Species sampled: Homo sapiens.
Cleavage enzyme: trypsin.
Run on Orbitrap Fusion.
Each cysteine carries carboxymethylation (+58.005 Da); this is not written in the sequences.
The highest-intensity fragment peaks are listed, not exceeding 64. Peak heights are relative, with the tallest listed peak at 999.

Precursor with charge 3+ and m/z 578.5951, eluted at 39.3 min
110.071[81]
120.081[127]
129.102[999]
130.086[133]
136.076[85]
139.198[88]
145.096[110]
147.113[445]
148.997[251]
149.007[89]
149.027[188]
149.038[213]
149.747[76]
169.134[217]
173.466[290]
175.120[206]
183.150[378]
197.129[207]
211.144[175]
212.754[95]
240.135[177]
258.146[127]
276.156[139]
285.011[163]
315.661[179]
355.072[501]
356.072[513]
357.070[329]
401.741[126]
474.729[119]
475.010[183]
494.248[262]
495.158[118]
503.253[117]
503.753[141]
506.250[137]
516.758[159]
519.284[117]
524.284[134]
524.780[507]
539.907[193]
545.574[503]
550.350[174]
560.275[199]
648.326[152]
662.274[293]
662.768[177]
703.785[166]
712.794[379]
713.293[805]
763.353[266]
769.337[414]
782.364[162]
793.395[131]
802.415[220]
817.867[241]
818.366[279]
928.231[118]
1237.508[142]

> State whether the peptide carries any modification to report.
Nope.

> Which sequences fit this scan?
VPLTSNDDEDEDKEK
Match probability: 99%

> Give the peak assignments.
129.102 = y1-H2O+, 130.086 = y1-NH3+, 147.113 = y1+, 169.134 = a2+, 197.129 = b2+, 258.146 = y2-H2O+, 276.156 = y2+, 315.661 = y5-H2O++, 519.284 = y4+, 545.574 = y14+++, 648.326 = y5+, 662.274 = y11++, 703.785 = y12-H2O++, 712.794 = y12++, 763.353 = y6+, 769.337 = y13++, 817.867 = y14++, 818.366 = y14++ isotope